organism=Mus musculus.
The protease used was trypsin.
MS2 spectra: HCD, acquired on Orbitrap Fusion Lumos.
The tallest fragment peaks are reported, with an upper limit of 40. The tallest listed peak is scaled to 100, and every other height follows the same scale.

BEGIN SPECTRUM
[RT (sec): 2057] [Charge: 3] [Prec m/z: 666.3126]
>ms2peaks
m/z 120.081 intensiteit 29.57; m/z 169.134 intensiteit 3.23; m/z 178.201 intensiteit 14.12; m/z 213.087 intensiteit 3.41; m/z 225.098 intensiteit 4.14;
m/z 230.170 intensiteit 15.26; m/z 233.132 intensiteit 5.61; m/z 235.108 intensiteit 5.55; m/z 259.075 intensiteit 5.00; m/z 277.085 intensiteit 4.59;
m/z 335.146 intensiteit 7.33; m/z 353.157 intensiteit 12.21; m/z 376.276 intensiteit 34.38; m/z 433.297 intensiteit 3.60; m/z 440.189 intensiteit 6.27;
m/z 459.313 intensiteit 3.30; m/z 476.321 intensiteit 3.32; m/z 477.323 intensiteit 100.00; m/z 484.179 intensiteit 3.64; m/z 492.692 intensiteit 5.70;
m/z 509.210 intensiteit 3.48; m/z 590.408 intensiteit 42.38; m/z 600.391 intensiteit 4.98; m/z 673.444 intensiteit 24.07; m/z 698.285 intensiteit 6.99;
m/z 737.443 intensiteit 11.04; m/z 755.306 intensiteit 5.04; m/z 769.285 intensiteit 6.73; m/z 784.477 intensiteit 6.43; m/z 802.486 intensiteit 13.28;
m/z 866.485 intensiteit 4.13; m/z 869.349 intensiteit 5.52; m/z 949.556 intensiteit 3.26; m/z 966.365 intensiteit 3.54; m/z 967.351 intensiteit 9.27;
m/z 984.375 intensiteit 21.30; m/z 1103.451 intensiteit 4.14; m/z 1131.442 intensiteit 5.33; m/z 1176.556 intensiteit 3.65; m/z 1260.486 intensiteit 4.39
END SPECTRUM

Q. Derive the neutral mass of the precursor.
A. Computed: 1995.916 Da. Method: (m/z − 1.00728) × 3.

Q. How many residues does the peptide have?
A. 16 residues.

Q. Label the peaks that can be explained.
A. Imm-F (120.08), int. HS (225.10), cleaved tag (230.17), int. EM[Oxidation]-H2O (259.08), int. EM[Oxidation] (277.09), b3-H2O (335.15), b3 (353.16), y1 (376.28), b4 (440.19), y2-H2O (459.31), y2 (477.32), b10-NH3^2+ (484.18), b10^2+ (492.69), b5-H2O (509.21), y3 (590.41), y4-CH4SO (673.44), b7 (698.29), y4 (737.44), b8 (755.31), y5-CH4SO (802.49), y5 (866.49), b9 (869.35), y6-CH4SO (949.56), b10-H2O (966.37), b10-NH3 (967.35), b10 (984.38), a11 (1103.45), b11 (1131.44), b12 (1260.49)

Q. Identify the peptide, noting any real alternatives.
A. SQHSSGNGNDFEM[Oxidation]ITK[TMT6plex] 0.99

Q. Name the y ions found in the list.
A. y1, y2, y3, y4 and y5.

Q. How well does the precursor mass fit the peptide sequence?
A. Using the theoretical m/z of 666.3126, one obtains an error of 0.0 ppm.

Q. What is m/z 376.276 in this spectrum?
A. m/z 376.276 represents y1, namely the last residue (K), charge 1+.